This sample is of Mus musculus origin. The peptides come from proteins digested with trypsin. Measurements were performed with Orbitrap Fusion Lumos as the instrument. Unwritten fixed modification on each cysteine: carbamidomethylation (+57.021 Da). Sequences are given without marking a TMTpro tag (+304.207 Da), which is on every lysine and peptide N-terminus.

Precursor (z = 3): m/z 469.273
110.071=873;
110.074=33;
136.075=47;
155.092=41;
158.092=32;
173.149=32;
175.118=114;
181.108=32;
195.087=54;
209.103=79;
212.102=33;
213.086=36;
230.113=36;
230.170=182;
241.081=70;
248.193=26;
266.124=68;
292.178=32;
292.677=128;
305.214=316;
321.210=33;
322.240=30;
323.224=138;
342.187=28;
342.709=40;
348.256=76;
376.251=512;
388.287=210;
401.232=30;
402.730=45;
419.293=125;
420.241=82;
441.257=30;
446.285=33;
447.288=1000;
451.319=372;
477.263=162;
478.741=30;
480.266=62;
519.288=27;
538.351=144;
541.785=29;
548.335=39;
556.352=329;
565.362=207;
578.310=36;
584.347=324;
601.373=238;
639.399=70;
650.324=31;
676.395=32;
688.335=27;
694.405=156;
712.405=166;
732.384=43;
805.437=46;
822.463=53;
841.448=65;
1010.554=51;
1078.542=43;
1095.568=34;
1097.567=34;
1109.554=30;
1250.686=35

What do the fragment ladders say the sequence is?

The precursor ion (m/z 469.273, charge 3+) has a neutral mass of 1404.797 Da.

y series read C-terminus first; origin at water plus a proton (19.018):
y1 451.319: +432.301 = K(+304.21)
y2 565.362: +114.043 = N
y3 694.405: +129.043 = E
y4 822.463: +128.058 = Q
Gap from the last y ion to MH+: 583.34 = residues not identified by this step

b-ion series, N-terminus onward, starting at 1.007 (a proton):
b1 376.251: +375.244 = A with the terminal +304.21
b2 447.288: +71.037 = A
b3 584.347: +137.059 = H
b4 712.405: +128.058 = Q
b5 841.448: +129.043 = E
Subtract the last b ion from the whole peptide (MH+, less water): 546.35 = tentatively K(+304.21) + N, order unknown

Spectrum assigned to AAHQENK (calc. 1404.797 Da).

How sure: confident
Ion assignments: 451.319 (y1) | 565.362 (y2) | 694.405 (y3) | 822.463 (y4) | 480.266 (y5 2+) | 376.251 (b1) | 447.288 (b2) | 584.347 (b3) | 292.677 (b3 2+) | 712.405 (b4) | 841.448 (b5) | 548.335 (y2-NH3) | 676.395 (y3-H2O) | 805.437 (y4-NH3) | 402.730 (y4-H2O 2+) | 348.256 (a1) | 419.293 (a2) | 556.352 (a3) | 181.108 (internal-AH-CO) | 209.103 (internal-AH) | 266.124 (internal-HQ) | 110.071 (immonium H) | 305.214 (whole tag)